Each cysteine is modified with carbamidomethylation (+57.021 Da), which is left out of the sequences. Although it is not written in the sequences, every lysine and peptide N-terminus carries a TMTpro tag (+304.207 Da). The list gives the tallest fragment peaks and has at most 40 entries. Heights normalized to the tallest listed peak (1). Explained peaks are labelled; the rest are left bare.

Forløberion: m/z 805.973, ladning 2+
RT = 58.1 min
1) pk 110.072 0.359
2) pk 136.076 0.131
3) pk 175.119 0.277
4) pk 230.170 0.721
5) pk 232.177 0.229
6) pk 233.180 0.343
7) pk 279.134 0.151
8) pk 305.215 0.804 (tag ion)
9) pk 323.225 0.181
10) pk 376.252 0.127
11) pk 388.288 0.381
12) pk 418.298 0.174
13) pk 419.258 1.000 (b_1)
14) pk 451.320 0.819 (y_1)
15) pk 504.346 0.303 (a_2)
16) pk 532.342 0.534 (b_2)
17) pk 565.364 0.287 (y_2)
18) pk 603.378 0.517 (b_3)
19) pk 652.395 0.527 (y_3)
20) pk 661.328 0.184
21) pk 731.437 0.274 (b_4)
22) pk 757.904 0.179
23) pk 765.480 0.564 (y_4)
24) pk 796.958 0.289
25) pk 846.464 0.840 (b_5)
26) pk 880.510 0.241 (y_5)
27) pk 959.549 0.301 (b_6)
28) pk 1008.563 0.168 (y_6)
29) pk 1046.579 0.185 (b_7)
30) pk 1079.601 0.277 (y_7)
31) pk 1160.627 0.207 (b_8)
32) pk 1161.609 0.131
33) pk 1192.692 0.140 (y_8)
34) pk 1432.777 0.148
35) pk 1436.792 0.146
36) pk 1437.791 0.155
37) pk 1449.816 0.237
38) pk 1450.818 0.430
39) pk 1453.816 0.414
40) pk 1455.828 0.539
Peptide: NIAQDLSNK
Certainty: firm, 99%
Modifications: only the fixed ones; Matched intensity: 57%; Species: Homo sapiens; Precursor neutral mass: 1609.931 Da; Specificity: one end was not made by the enzyme; Residues whose order the peaks leave open: none

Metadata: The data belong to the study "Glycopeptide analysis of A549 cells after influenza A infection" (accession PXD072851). Host proteins cross-linked to influenza A haemagglutinin were knocked down by siRNA in A549 cells, and the effect on the host proteome and on haemagglutinin glycosylation after infection was measured. Full proteome and glycopeptide-enriched samples were TMT-labelled, pooled and pre-fractionated before LC-MS/MS; these runs are full-proteome fractions of one TMT set. Proteolysis: trypsin. The experiment used HCD for fragmentation.